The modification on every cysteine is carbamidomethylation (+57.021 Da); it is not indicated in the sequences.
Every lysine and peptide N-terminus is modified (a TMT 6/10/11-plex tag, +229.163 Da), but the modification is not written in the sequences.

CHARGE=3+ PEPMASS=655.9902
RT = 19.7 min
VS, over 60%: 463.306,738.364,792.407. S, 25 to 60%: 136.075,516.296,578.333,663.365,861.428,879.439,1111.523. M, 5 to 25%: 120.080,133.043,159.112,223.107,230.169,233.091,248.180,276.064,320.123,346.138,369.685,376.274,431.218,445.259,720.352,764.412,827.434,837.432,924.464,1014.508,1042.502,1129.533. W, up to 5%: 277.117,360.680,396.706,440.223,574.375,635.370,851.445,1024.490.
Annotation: y1 +K = 376.274, y2 +S = 463.306, y3 +D = 578.333, y4 +C = 738.364, y4 2+ = 369.685, y5 +V = 837.432, y6 +S = 924.464, b2 +NT = 445.259, b3 +A = 516.296, b4 +F = 663.365, b5 +E = 792.407, b6 +S = 879.439, b7 +Y = 1042.502, b8 +S = 1129.533, y4-H2O = 720.352, y4-H2O 2+ = 360.680, b6-H2O = 861.428, b7-H2O = 1024.490, b8-H2O = 1111.523, a4 = 635.370, a5 = 764.412, a6 = 851.445, a7 = 1014.508, CD internal = 276.064, FE internal = 277.117, imm(F) = 120.080, imm(C(cam)) = 133.043, imm(Y) = 136.075, intact tag = 230.169
ID: NTAFESYSVCDSK 99%
Modified residues: only the fixed ones
Calculated mass: 1964.9555 Da
Mass error: -3.4 ppm
Matched intensity: 91%
Backbone bonds with an ion: 11 of 12
Protein match: Phenol 2-monooxygenase-like protein (CTHT_0053520, G0SDZ2)
Protein positions: 198-210
Order taken from the database: N1-T2

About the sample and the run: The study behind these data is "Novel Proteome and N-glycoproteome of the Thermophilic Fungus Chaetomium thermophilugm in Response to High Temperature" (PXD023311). The sample originates from Thermochaetoides thermophila. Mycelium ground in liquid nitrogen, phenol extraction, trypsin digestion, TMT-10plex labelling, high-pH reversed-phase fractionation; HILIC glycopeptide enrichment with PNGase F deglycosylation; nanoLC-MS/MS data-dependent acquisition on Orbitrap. Conditions of this sample: strain: CGMCC 3.17990; material: mycelium; medium: CCM medium; time: 3 days growth; temperature: 30, 50 and 55 °C mixed in one TMT set; fraction: 14. Protein digestion was performed with trypsin. Which instrument and fragmentation? Q Exactive Plus and HCD.